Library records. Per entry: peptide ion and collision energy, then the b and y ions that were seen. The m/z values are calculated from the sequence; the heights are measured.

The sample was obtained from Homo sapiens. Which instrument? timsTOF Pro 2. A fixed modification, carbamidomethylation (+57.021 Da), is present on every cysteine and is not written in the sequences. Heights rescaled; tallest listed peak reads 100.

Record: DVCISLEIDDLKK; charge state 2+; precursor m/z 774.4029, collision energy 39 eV
375.133/100 b3
1060.589/76 y9
503.319/64 y4
618.346/53 y5
860.472/41 y7
388.292/34 y3
215.103/29 b2
575.249/22 b5
1173.672/20 y10
731.430/19 y6
488.217/16 b4
1160.514/14 b10
973.556/13 y8
1333.703/13 y11
688.333/12 b6
817.376/12 b7

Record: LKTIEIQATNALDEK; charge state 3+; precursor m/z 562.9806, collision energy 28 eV
276.155/100 y2
575.304/100 y5
689.346/96 y6
790.394/92 y7
585.361/88 b5
861.431/60 y8
391.182/48 y3
504.266/28 y4

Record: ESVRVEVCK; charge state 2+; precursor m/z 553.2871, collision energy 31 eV
700.362/100 b6
799.431/87 b7
406.212/64 y3
472.251/61 b4
571.320/35 b5
959.461/29 b8
889.492/20 y7

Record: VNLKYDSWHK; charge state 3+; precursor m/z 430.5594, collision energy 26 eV
418.190/100 y6++
672.310/94 y5
470.251/76 y3
557.283/67 y4
963.468/67 y7
284.172/62 y2
538.780/58 y8++
482.238/54 y7++
595.801/15 y9++
367.198/13 b6++
835.373/13 y6

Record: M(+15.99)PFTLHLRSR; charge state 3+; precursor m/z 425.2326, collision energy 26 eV
391.243/100 y6++
531.336/56 y4
550.289/41 b9++
515.301/33 y8++
668.395/21 y5
781.479/11 y6

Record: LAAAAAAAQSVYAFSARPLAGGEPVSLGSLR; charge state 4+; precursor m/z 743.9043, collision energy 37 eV
540.314/100 b7
828.494/77 y8
366.224/76 y7++
632.373/70 y6
739.410/63 b9
1142.616/63 y12
943.018/62 y19++
833.965/56 y17++
907.500/41 y18++
432.257/20 y4

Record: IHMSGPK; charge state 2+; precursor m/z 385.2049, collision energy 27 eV
656.318/100 y6
526.244/88 b5
388.219/85 y4
519.260/65 y5
301.187/21 y3

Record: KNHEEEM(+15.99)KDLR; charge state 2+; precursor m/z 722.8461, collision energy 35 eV
288.203/100 y2
380.204/69 b3
1065.488/49 y8
403.230/48 y3
678.360/40 y5
243.145/39 b2
1157.489/38 b9
509.247/26 b4
914.367/24 b7
1202.547/24 y9
638.289/23 b5
936.445/23 y7

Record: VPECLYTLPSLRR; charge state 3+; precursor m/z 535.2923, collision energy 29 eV
704.374/100 y11++
639.853/82 y10++
559.838/45 y9++
628.389/29 y5
503.296/29 y8++
444.304/27 y3
371.240/26 y6++
421.764/26 y7++
752.901/22 y12++
842.521/21 y7
1005.584/11 y8
314.698/5 y5++
741.473/5 y6

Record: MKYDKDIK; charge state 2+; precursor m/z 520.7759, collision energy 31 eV
909.504/100 y7
781.409/87 y6
260.197/85 y2
375.224/83 y3
503.319/60 y4
618.346/40 y5

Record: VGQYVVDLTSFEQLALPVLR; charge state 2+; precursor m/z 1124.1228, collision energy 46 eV
547.287/100 b5
909.588/95 y8
484.324/63 y4
1650.837/54 b15
1601.890/51 y14
1373.779/47 y12
1038.631/35 y9
448.219/26 b4
597.408/19 y5
874.467/18 b8
975.515/18 b9

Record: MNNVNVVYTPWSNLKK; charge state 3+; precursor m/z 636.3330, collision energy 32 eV
1136.610/100 y9
872.499/88 y7
246.091/83 b2
388.292/76 y3
589.367/74 y5
487.277/72 y8++
973.547/68 y8
459.202/62 b4
771.382/59 b7
672.313/55 b6
573.245/41 b5
275.208/38 y2
618.343/34 y10++
775.446/31 y6
360.134/30 b3
436.753/28 y7++
1235.678/26 y10
502.335/25 y4
724.898/25 y12++
831.454/14 y14++
1334.747/12 y11

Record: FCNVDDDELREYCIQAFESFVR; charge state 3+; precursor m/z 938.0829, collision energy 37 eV
492.251/100 y8++
521.218/78 b4
308.106/64 b2
983.495/63 y8
697.288/56 b11++
1253.071/53 y20++
858.835/50 b13++
1146.516/48 y18++
274.187/46 y2
852.912/46 y13++
915.377/46 b14++
508.288/45 y4
1196.050/44 y19++
632.767/43 b10++
784.399/43 y6
1031.489/40 y16++
1264.526/40 b10
855.436/39 y7
1014.925/39 b16++
1556.632/36 b12
1089.002/34 y17++
1256.609/34 y10
1393.569/34 b11
1096.579/31 y9
422.149/30 b3
628.808/28 y10++
421.256/25 y3
636.245/25 b5
909.454/23 y14++
637.330/22 y5
778.820/22 b12++
979.406/21 b15++
973.975/18 y15++
710.340/17 y11++
1419.673/9 y11
866.299/8 b7
1270.031/8 b20++

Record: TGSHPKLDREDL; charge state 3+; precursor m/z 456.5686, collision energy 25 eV
985.531/100 y8
647.299/94 y5
561.289/90 b10++
493.269/89 y8++
760.384/82 y6
633.826/57 y11++
836.426/50 b8
532.273/34 y4
561.799/24 y9++
608.315/24 b6
605.315/11 y10++
888.479/11 y7